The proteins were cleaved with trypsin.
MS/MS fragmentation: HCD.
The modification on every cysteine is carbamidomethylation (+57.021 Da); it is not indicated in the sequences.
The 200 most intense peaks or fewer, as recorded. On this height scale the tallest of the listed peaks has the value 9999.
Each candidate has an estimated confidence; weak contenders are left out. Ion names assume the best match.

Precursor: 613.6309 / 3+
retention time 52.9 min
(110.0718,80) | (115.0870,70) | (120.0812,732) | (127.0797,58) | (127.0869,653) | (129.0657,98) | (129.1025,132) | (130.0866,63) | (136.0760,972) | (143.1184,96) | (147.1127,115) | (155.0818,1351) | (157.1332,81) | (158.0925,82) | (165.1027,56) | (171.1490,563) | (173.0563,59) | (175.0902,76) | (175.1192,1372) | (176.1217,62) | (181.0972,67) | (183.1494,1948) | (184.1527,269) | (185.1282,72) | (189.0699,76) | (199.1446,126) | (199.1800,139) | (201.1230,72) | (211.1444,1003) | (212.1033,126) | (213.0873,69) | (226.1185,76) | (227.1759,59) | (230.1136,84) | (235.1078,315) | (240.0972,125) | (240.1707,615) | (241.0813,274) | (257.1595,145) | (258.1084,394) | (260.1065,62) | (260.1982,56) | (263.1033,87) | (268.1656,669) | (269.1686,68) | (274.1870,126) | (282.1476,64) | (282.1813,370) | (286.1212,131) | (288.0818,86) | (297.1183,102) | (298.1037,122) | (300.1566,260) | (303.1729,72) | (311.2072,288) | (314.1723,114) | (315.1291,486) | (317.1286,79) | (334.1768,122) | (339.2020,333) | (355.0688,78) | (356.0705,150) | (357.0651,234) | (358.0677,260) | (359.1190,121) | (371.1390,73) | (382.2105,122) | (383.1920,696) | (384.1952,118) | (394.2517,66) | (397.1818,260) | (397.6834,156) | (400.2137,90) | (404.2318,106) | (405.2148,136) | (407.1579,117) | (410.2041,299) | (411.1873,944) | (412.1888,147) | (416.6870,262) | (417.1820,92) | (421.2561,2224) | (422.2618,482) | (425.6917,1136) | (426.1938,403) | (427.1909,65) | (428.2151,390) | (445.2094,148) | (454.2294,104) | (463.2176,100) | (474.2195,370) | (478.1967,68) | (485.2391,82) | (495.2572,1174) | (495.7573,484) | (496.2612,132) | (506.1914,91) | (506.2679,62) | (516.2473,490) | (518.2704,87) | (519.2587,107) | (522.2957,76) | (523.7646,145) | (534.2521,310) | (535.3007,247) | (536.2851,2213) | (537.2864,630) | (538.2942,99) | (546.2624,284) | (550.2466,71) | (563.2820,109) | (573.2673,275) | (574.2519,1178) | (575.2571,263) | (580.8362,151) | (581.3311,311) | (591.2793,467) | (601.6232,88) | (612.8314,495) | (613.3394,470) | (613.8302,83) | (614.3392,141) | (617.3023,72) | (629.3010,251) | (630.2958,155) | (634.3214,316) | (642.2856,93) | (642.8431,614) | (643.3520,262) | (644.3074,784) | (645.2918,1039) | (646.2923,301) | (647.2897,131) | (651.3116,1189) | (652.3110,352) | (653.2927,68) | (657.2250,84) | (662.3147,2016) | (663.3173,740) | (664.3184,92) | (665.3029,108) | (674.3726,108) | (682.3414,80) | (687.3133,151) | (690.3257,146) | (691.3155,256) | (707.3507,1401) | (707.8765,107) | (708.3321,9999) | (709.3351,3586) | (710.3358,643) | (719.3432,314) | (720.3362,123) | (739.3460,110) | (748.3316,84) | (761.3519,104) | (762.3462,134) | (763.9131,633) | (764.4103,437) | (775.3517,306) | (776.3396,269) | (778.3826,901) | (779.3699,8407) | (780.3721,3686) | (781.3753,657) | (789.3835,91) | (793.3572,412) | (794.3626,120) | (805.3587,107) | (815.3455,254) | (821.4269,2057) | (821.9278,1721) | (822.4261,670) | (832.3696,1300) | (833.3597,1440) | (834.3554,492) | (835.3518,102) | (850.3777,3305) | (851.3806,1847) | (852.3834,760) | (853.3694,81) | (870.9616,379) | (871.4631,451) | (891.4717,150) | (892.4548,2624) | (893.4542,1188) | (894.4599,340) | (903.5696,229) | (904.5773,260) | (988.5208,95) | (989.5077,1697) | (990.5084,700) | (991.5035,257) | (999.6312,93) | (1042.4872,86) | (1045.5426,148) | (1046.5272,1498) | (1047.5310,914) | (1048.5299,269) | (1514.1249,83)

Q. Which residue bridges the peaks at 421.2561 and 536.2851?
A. A difference of 115.0290 is observed; it matches asparagine (N) with deamidation, residue mass 115.0269.

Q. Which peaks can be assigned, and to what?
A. y1 (175.1192), y2 (274.1870), y3 (421.2561), y4 (536.2851), y5 (651.3116), y6 (708.3321), y7 (779.3699), y8 (892.4548), y9 (989.5077), y9^2 (495.2572), y10 (1046.5272), y10^2 (523.7646), b2 (258.1084), b3 (315.1291), b4 (428.2151), b5 (591.2793), b6 (662.3147), b7 (793.3572), b8 (850.3777), y1-17 (158.0925), y2-17 (257.1595), y3-17 (404.2318), y4-18 (518.2704), y4-17 (519.2587), y6-18 (690.3257), y7-18 (761.3519), y7-17 (762.3462), b2-18 (240.0972), b2-17 (241.0813), b3-18 (297.1183), b3-17 (298.1037), b4-18 (410.2041), b4-17 (411.1873), b5-18 (573.2673), b5-17 (574.2519), b6-18 (644.3074), b6-17 (645.2918), b7-18 (775.3517), b8-18 (832.3696), a2 (230.1136), a5 (563.2820), a6 (634.3214), int GP-28 (127.0869), int AG (129.0657), int GP (155.0818), int LA-28 (157.1332), int GD (173.0563), int PL-28 (183.1494), int LA (185.1282), int MG (189.0699), int PL (211.1444), int YA (235.1078), int AMG (260.1065), int N(deam)F (263.1033), int GPL (268.1656), int EGL-18 (282.1476), int PLA (282.1813), int MGP (286.1212), int GDN(deam) (288.0818), int EGL (300.1566), int GLY (334.1768), int GPLA (339.2020), int AGDN(deam) (359.1190), int GLYA (405.2148), int PLAGD (454.2294), int EGLY (463.2176), immonium F (120.0812), immonium Y (136.0760), y1 M+1 (176.1217), int PL-28 M+1 (184.1527), int GPL M+1 (269.1686), b4-17 M+1 (412.1888), y3 M+1 (422.2618), y9^2 M+1 (495.7573), y9^2 M+2 (496.2612), y4 M+1 (537.2864), y4 M+2 (538.2942), b5-17 M+1 (575.2571), b6-17 M+1 (646.2923), b6-17 M+2 (647.2897), y5 M+1 (652.3110), b6 M+1 (663.3173), b6 M+2 (664.3184), y6 M+1 (709.3351), y6 M+2 (710.3358), y7 M+1 (780.3721), y7 M+2 (781.3753), b7 M+1 (794.3626), b8 M+1 (851.3806), b8 M+2 (852.3834), y8 M+1 (893.4542), y8 M+2 (894.4599), y9 M+1 (990.5084), y9 M+2 (991.5035), y10 M+1 (1047.5310), y10 M+2 (1048.5299)

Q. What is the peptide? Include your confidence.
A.
1. QEGLYAMGPLAGDN(deam)FVR: 99%

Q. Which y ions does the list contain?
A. y1, y2, y3, y4, y5, y6, y7, y8, y9 and y10.

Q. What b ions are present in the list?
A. b2, b3, b4, b5, b6, b7 and b8.